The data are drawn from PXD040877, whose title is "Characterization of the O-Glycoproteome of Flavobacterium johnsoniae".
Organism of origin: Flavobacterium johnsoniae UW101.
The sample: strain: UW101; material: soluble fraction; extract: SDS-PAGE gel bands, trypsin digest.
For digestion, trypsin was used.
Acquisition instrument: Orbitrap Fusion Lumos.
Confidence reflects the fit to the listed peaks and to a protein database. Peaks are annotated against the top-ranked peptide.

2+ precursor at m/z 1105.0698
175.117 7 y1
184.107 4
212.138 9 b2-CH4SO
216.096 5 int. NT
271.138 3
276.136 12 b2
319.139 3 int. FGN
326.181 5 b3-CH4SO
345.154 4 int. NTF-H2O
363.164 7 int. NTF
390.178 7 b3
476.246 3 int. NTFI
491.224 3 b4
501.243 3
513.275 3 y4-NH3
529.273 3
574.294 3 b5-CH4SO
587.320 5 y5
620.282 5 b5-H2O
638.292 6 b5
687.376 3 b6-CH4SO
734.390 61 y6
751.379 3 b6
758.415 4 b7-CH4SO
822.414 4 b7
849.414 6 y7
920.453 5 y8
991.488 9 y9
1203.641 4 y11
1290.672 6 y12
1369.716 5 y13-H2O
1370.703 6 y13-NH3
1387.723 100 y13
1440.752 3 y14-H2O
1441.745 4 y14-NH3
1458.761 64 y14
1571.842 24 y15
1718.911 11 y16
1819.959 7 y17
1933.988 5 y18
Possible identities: {"M(+15.99)KNTFIAPSVLAADFGNLQR": "99%"}
PTMs: oxidation on M1
Chemical formula: C98H157N27O29S
Precursor mass error: -5.0 ppm
Share of listed intensity explained: 97%
Backbone bonds with an ion: 14 of 19
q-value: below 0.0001
Measured neutral mass: 2208.125 Da
Stretches of unproven order: M1-K2, V10-L11, G16-Q19